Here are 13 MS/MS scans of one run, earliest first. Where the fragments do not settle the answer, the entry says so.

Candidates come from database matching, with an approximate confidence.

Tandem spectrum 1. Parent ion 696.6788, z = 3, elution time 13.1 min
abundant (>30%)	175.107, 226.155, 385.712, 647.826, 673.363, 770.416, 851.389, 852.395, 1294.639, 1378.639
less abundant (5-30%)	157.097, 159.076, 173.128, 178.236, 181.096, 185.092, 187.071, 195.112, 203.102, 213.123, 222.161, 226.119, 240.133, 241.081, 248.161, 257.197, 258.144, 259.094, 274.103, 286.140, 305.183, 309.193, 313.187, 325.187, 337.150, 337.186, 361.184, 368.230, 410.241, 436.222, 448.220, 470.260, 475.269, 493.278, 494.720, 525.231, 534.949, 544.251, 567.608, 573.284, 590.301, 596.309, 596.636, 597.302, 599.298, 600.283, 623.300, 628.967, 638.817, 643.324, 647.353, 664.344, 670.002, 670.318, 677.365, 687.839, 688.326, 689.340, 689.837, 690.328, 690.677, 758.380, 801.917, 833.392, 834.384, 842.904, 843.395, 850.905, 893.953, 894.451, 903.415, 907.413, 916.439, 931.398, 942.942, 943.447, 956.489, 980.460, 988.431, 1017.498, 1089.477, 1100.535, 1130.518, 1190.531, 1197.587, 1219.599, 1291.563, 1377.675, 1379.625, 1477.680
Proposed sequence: no peptide assigned

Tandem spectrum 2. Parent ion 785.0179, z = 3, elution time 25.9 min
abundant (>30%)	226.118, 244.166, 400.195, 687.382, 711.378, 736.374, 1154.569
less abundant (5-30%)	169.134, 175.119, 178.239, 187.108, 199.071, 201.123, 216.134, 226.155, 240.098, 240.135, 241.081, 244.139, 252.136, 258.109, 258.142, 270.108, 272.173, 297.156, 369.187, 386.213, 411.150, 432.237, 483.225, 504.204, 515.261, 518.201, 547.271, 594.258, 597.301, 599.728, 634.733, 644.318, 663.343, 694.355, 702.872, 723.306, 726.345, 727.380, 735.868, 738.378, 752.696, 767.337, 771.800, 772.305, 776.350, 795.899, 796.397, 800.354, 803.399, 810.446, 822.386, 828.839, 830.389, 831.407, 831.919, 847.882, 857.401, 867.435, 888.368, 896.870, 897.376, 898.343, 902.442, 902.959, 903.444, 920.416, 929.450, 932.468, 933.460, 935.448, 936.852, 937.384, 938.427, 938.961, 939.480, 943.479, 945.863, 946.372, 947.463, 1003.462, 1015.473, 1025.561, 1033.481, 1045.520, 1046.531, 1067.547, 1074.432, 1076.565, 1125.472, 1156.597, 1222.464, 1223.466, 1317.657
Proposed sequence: SRSS[Phospho]PSTDHYSQEVPVEPNR isolated at M+1
ID confidence: medium, 65%
Close rivals: SRS[Phospho]SPSTDHYSQEVPVEPNR isolated at M+1 (very low, 15%); S[Phospho]RSSPSTDHYSQEVPVEPNR isolated at M+1 (very low, 10%); SRSSPS[Phospho]TDHYSQEVPVEPNR isolated at M+1 (very low, 5%)
Same sequence; the site is what is uncertain.
Species: Mus musculus
Matched peaks for the first candidate: 175.119 [y1] | 386.213 [y3] | 515.261 [y4] | 711.378 [y6] | 810.446 [y7] | 939.480 [y8] | 1067.547 [y9] | 1154.569 [y10] | 1317.657 [y11] | 244.139 [b2] | 898.343 [b8] | 518.201 [b9 2+] | 599.728 [b10 2+] | 771.800 [b13 2+] | 369.187 [y3-NH3] | 597.301 [y5-NH3] | 694.355 [y6-NH3] | 776.350 [y13-H2O 2+] | 400.195 [b4-H3PO4] | 800.354 [b8-H3PO4] | 594.258 [b11-H3PO4 2+] | 634.733 [b11-NH3 2+] | 772.305 [b13 2+ isotope]

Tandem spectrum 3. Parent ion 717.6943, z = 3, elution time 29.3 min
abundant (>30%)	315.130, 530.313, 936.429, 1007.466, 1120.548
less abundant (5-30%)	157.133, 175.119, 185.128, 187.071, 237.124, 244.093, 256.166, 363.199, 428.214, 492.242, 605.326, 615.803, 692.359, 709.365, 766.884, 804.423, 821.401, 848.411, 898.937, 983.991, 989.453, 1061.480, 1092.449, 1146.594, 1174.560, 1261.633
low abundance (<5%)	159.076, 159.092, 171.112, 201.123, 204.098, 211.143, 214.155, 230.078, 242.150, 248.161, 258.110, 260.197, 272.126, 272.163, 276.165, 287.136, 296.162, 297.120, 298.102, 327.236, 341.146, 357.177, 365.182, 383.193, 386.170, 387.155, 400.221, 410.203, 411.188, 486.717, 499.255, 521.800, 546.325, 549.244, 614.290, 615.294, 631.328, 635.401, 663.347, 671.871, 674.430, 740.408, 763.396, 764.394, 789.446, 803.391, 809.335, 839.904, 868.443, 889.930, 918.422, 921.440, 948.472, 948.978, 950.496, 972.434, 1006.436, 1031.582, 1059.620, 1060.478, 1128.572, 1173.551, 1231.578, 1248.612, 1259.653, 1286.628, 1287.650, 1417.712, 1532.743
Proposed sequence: NN[Deamidated]WQGAHPADPGNRPHLIR
ID confidence: low, 45%
Close rivals: N[Deamidated]NWQGAHPADPGNRPHLIR (very low, 35%)
Same sequence; the site is what is uncertain.
Matched peaks for the first candidate: 175.119 [y1] | 635.401 [y5] | 1059.620 [y9] | 530.313 [y9 2+] | 671.871 [y12 2+] | 740.408 [y13 2+] | 804.423 [y15 2+] | 230.078 [b2] | 809.335 [b7] | 1092.449 [b10] | 521.800 [y9-NH3 2+] | 159.092 [imm(W)]

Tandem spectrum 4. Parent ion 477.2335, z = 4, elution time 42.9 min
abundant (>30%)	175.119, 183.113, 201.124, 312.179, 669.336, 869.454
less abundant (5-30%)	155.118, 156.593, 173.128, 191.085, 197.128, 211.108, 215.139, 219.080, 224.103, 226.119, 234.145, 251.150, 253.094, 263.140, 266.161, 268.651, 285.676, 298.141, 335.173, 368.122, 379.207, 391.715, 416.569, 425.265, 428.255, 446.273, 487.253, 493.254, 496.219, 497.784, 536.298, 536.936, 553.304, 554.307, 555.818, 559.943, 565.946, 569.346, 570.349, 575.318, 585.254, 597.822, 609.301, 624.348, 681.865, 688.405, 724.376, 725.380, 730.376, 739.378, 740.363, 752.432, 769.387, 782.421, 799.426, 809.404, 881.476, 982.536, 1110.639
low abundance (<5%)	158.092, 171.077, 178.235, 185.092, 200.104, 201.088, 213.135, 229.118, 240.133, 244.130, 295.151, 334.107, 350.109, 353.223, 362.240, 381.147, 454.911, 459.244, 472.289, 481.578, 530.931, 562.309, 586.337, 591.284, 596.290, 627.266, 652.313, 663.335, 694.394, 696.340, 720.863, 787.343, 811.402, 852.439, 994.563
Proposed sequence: EVS[Dehydrated]MDDHKLSLDELHR
ID confidence: low, 50%
Close rivals: EVSMD[Dehydrated]DHKLSLDELHR (very low, 25%); E[Dehydrated]VSMDDHKLSLDELHR (very low, 10%)
Same sequence; the site is what is uncertain.
Species: Mus musculus
Matched peaks for the first candidate: 175.119 [y1] | 312.179 [y2] | 156.593 [y2 2+] | 425.265 [y3] | 213.135 [y3 2+] | 554.307 [y4] | 669.336 [y5] | 335.173 [y5 2+] | 782.421 [y6] | 391.715 [y6 2+] | 869.454 [y7] | 982.536 [y8] | 1110.639 [y9] | 555.818 [y9 2+] | 624.348 [y10 2+] | 416.569 [y10 3+] | 681.865 [y11 2+] | 454.911 [y11 3+] | 739.378 [y12 2+] | 493.254 [y12 3+] | 536.936 [y13 3+] | 559.943 [y14 3+] | 229.118 [b2] | 298.141 [b3] | 158.092 [y1-NH3] | 295.151 [y2-NH3] | 536.298 [y4-H2O] | 268.651 [y4-H2O 2+] | 652.313 [y5-NH3] | 730.376 [y12-H2O 2+] | 211.108 [b2-H2O] | 201.124 [a2] | 251.150 [LH internal] | 253.094 [DH internal] | 266.161 [HK internal] | 368.122 [DDH internal] | 496.219 [DDHK internal]

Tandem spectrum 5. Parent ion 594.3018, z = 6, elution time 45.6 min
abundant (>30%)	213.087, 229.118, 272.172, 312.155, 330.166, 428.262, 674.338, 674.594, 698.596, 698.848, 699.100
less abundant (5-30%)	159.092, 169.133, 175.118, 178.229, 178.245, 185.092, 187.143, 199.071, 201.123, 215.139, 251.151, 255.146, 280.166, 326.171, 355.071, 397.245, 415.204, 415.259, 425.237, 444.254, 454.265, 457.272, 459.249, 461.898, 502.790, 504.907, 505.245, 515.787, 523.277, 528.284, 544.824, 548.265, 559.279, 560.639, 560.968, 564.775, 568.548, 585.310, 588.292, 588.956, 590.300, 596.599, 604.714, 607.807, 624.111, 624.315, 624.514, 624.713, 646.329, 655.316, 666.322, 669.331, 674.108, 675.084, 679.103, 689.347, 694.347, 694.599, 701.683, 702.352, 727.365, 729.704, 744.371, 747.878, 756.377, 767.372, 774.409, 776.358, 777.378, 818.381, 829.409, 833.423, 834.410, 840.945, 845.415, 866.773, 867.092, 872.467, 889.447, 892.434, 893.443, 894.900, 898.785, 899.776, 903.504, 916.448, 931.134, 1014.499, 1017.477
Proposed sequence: LDTIPDIPPPRPPKPHPTHDRS[Phospho]PVETC[Carbamidomethyl]GVPR isolated at M+2
ID confidence: medium, 70%
Close rivals: LDTIPDIPPPRPPKPHPT[Phospho]HDRSPVETC[Carbamidomethyl]GVPR isolated at M+2 (very low, 20%)
Same sequence; the site is what is uncertain.
Species: Mus musculus
Matched peaks for the first candidate: 175.118 [y1] | 272.172 [y2] | 428.262 [y4] | 588.292 [y5] | 689.347 [y6] | 818.381 [y7] | 1014.499 [y9] | 596.599 [y15 3+] | 898.785 [y23 3+] | 931.134 [y24 3+] | 229.118 [b2] | 330.166 [b3] | 255.146 [y2-NH3] | 845.415 [y15-H3PO4 2+] | 312.155 [b3-H2O] | 425.237 [b4-H2O] | 201.123 [a2] | 326.171 [IPD internal]

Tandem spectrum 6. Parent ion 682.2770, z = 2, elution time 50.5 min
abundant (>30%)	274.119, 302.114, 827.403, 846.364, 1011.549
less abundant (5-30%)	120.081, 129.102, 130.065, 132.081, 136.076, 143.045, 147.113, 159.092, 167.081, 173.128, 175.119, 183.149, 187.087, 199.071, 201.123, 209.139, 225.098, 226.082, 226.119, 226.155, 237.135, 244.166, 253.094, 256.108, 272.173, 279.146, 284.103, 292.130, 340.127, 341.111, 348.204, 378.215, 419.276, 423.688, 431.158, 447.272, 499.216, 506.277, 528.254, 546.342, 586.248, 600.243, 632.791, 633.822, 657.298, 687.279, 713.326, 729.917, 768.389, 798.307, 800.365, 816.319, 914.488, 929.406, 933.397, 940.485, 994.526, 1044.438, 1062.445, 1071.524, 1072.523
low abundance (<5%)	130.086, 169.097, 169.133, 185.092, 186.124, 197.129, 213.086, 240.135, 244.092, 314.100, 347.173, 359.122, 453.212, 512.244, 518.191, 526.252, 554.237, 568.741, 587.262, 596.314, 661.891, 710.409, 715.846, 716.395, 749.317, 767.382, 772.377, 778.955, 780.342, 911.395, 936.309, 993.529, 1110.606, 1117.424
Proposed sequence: DWESPYSHDLD
ID confidence: high, 99%
Bond coverage: 7 of 10
Termini: one end was not made by the enzyme
Matched peaks: 499.216 [y4] | 586.248 [y5] | 749.317 [y6] | 846.364 [y7] | 423.688 [y7 2+] | 933.397 [y8] | 1062.445 [y9] | 302.114 [b2] | 431.158 [b3] | 518.191 [b4] | 1117.424 [b9] | 1044.438 [y9-H2O] | 284.103 [b2-H2O] | 274.119 [a2] | 340.127 [SHD internal] | 453.212 [SHDL internal] | 600.243 [PYSHD internal] | 713.326 [PYSHDL internal] | 136.076 [imm(Y)] | 159.092 [imm(W)]

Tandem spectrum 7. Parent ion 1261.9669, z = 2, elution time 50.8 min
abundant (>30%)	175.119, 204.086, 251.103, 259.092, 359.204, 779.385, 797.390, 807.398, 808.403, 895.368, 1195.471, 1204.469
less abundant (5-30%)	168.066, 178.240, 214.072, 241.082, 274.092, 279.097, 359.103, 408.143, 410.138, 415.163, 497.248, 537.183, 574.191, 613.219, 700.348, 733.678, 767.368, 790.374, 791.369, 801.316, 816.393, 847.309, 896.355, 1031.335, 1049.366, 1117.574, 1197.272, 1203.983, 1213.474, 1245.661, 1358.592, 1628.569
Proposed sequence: EC[Carbamidomethyl]SEFGHSDTC[Carbamidomethyl]WMPGQSS[Phospho]PSR isolated at M+1
ID confidence: fairly high, 85%
Close rivals: EC[Carbamidomethyl]SEFGHSDTC[Carbamidomethyl]WMPGQS[Phospho]SPSR isolated at M+1 (very low, 5%)
Same sequence; the site is what is uncertain.
Bond coverage: 5 of 20
Species: Mus musculus
Matched peaks for the first candidate: 175.119 [y1] | 359.204 [y3] | 895.368 [y8] | 847.309 [b7] | 1049.366 [b9] | 797.390 [y8-H3PO4] | 1195.471 [y10-NH3] | 359.103 [b3-H2O]

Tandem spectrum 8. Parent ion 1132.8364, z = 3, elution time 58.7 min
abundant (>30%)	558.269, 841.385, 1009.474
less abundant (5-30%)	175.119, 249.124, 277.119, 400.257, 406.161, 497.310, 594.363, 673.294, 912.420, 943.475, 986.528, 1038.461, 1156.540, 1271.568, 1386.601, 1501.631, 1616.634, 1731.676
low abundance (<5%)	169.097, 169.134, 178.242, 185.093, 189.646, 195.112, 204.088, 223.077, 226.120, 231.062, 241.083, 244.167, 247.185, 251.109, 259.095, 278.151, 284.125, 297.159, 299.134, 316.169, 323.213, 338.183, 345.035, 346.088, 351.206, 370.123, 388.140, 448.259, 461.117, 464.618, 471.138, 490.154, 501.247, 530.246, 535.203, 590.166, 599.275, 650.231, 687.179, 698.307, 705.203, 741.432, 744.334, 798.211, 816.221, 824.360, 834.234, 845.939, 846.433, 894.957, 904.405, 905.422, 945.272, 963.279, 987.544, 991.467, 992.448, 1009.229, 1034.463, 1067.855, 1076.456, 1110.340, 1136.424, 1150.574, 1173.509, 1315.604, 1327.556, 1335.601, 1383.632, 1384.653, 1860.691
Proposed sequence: RTSLDSGHS[Phospho]DPPT[Phospho]PPPPLPLPGDEGGSPASGSR isolated at M+1
ID confidence: very low, 20%
Close rivals: RTS[Phospho]LDSGHSDPPT[Phospho]PPPPLPLPGDEGGSPASGSR isolated at M+1 (very low, 15%); RTSLDS[Phospho]GHSDPPT[Phospho]PPPPLPLPGDEGGSPASGSR isolated at M+1 (very low, 15%); RT[Phospho]SLDSGHSDPPT[Phospho]PPPPLPLPGDEGGSPASGSR isolated at M+1 (very low, 10%)
Same sequence; the site is what is uncertain.
Matched peaks for the first candidate: 175.119 [y1] | 904.405 [y10] | 1076.456 [y12] | 1173.509 [y13] | 1383.632 [y15] | 845.939 [y18 2+] | 1271.568 [y25 2+] | 1136.424 [b10] | 278.151 [b5-H2O 2+] | 1038.461 [b10-H3PO4]

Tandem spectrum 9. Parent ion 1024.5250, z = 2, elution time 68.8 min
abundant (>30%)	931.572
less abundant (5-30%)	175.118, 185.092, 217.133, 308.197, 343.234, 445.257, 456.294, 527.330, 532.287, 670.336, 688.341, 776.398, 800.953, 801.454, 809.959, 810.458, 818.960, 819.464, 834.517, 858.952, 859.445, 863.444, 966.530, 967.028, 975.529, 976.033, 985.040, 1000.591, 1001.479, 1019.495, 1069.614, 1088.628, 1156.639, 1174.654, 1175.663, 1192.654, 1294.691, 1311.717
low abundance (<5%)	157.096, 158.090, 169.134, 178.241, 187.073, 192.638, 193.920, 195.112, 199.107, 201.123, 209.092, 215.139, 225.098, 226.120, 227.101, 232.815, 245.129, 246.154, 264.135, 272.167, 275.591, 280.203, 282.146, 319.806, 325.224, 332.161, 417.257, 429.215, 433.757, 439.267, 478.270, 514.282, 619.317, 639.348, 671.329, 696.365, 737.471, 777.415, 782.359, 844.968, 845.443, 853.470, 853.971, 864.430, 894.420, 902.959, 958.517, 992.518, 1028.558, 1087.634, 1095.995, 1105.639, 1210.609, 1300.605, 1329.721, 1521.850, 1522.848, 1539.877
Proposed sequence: PFSPPIHSSS[Phospho]PPPIAPLAR
ID confidence: high, 98%
Bond coverage: 13 of 18
Species: Mus musculus
Matched peaks: 175.118 [y1] | 246.154 [y2] | 456.294 [y4] | 527.330 [y5] | 737.471 [y7] | 834.517 [y8] | 931.572 [y9] | 858.952 [y16 2+] | 245.129 [b2] | 332.161 [b3] | 429.215 [b4] | 639.348 [b6] | 776.398 [b7] | 863.444 [b8] | 158.090 [y1-NH3] | 439.267 [y4-NH3] | 1000.591 [y10-H3PO4] | 1087.634 [y11-H3PO4] | 1174.654 [y12-H3PO4] | 1311.717 [y13-H3PO4] | 1521.850 [y15-H3PO4] | 809.959 [y16-H3PO4 2+] | 853.470 [y17-H3PO4 2+] | 845.443 [b8-H2O] | 1019.495 [b10-H3PO4] | 217.133 [a2] | 975.529 [precursor-H3PO4 2+] | 157.096 [SP-CO internal] | 185.092 [SP internal] | 195.112 [PP internal] | 225.098 [HS internal] | 264.135 [SPP-H2O internal] | 282.146 [SPP internal] | 308.197 [PPI internal] | 445.257 [PPIH internal] | 532.287 [PPIHS internal] | 619.317 [PPIHSS internal] | 810.458 [y16-H3PO4 2+ isotope] | 853.971 [y17-H3PO4 2+ isotope] | 976.033 [precursor-H3PO4 2+ isotope] | 1088.628 [y11-H3PO4 isotope] | 1175.663 [y12-H3PO4 isotope] | 1522.848 [y15-H3PO4 isotope]

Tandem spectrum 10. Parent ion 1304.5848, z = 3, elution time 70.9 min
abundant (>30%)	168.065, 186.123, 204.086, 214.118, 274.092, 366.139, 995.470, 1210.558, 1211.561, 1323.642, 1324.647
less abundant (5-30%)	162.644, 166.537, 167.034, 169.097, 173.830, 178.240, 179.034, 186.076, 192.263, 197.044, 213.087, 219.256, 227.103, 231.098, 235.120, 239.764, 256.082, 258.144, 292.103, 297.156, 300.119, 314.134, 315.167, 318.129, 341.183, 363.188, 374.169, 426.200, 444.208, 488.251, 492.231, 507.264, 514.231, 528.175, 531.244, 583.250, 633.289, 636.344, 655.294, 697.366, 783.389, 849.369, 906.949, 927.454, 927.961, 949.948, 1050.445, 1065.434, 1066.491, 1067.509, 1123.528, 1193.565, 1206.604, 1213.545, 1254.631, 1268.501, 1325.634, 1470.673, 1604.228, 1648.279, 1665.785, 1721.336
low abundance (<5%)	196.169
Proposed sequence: NVTESSSFSGGDNPHVLYS[Phospho]PEFRISGAPDKYESEK isolated at M+1
ID confidence: very low, 30%
Close rivals: NVTESSS[Phospho]FSGGDNPHVLYSPEFRISGAPDKYESEK isolated at M+1 (very low, 15%); NVTESS[Phospho]SFSGGDNPHVLYSPEFRISGAPDKYESEK isolated at M+1 (very low, 15%); NVTESSSFS[Phospho]GGDNPHVLYSPEFRISGAPDKYESEK isolated at M+1 (very low, 10%)
Same sequence; the site is what is uncertain.
Matched peaks for the first candidate: 363.188 [y3] | 492.231 [y4] | 655.294 [y5] | 783.389 [y6] | 995.470 [y8] | 1123.528 [y10] | 1210.558 [y11] | 1323.642 [y12] | 214.118 [b2] | 315.167 [b3] | 444.208 [b4] | 531.244 [b5] | 258.144 [y2-H2O] | 297.156 [b3-H2O] | 426.200 [b4-H2O] | 186.123 [a2] | 300.119 [TES-H2O internal] | 318.129 [TES internal] | 341.183 [PDK internal] | 374.169 [PEF internal] | 633.289 [PDKYE internal] | 1211.561 [y11 isotope] | 1324.647 [y12 isotope]

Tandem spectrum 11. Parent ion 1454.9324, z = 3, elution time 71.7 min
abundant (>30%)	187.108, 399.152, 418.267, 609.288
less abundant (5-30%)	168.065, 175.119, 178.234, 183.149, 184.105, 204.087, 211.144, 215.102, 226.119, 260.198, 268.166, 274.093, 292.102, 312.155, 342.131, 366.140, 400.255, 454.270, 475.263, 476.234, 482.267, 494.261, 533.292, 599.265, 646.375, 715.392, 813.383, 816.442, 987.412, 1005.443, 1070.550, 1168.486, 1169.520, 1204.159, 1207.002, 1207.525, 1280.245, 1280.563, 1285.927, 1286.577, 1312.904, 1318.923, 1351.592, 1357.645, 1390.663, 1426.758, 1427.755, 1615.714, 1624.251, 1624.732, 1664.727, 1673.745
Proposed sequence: DVPLGPEDPKEEDGS[Phospho]FDYS[Phospho]DEDNKPLQGSQTS[Phospho]LDGTIK
ID confidence: very low, 30%
Close rivals: DVPLGPEDPKEEDGS[Phospho]FDY[Phospho]SDEDNKPLQGSQTS[Phospho]LDGTIK (very low, 20%); DVPLGPEDPKEEDGSFDY[Phospho]S[Phospho]DEDNKPLQGSQTS[Phospho]LDGTIK (very low, 15%)
Same sequence; the site is what is uncertain.
Matched peaks for the first candidate: 260.198 [y2] | 418.267 [y4] | 533.292 [y5] | 646.375 [y6] | 813.383 [y7] | 215.102 [b2] | 312.155 [b3] | 482.267 [b5] | 400.255 [y4-H2O] | 715.392 [y7-H3PO4] | 816.442 [y8-H3PO4] | 1169.520 [y11-NH3] | 1426.758 [y14-H3PO4] | 187.108 [a2] | 454.270 [a5] | 268.166 [PLG internal] | 342.131 [PED internal] | 399.152 [GPED internal] | 494.261 [PLGPE internal] | 599.265 [PKEED internal] | 609.288 [PLGPED internal] | 1427.755 [y14-H3PO4 isotope]

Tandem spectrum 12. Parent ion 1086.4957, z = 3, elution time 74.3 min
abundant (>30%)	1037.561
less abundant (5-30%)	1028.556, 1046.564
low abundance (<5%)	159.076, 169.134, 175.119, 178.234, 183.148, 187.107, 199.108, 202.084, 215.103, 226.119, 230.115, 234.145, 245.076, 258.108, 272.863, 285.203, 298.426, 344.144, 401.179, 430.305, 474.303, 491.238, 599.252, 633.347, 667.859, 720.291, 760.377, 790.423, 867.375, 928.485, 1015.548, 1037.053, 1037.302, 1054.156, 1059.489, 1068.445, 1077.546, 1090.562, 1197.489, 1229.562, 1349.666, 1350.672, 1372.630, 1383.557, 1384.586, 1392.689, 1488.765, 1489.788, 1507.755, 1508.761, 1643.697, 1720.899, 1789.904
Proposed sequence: REDGFDFSNEADSSIPGS[Phospho]PIQHGSTDLGIK isolated at M+1
ID confidence: medium, 80%
Matched peaks: 430.305 [y4] | 790.423 [y8] | 633.347 [y12 2+] | 401.179 [b3] | 720.291 [b6] | 867.375 [b7] | 1068.445 [b9] | 1197.489 [b10] | 599.252 [b10 2+] | 1383.557 [b12] | 1037.561 [y10-H2O] | 667.859 [y13-H3PO4 2+] | 1488.765 [y15-H3PO4]

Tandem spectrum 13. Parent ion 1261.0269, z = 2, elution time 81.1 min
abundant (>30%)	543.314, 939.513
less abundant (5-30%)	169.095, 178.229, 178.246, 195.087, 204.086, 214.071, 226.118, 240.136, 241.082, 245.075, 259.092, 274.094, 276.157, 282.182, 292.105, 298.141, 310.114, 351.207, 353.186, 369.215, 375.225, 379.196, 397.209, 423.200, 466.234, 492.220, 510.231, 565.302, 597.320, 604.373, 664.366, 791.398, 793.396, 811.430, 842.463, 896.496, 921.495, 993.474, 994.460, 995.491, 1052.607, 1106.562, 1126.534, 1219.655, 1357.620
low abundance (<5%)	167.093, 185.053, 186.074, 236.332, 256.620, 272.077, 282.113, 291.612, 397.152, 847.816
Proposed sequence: T[Phospho]NTSGSM[Oxidation]DEGDDYLPPTTPAVEK
ID confidence: very low, 30%
Close rivals: TNTS[Phospho]GSM[Oxidation]DEGDDYLPPTTPAVEK (very low, 20%); TNTSGS[Phospho]M[Oxidation]DEGDDYLPPTTPAVEK (very low, 15%); TNT[Phospho]SGSM[Oxidation]DEGDDYLPPTTPAVEK (very low, 15%)
Same sequence; the site is what is uncertain.
Matched peaks for the first candidate: 276.157 [y2] | 375.225 [y3] | 543.314 [y5] | 842.463 [y8] | 939.513 [y9] | 1052.607 [y10] | 921.495 [y9-H2O] | 369.215 [TPAV internal] | 397.209 [PPTT internal] | 565.302 [PPTTPA internal]

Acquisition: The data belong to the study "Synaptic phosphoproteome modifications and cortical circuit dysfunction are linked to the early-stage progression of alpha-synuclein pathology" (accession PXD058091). Derived from Mus musculus. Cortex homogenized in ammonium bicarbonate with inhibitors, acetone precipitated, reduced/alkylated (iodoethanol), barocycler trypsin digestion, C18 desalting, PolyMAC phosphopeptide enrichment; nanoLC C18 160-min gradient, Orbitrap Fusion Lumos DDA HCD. Experimental condition: strain: C57; material: sensorimotor cortex homogenate; treatment: alpha-synuclein preformed fibrils; time: 3 months post-injection; extract: phosphopeptide enrichment (PolyMAC). Enzyme used for proteolysis: trypsin. Setup: Orbitrap Fusion Lumos, HCD.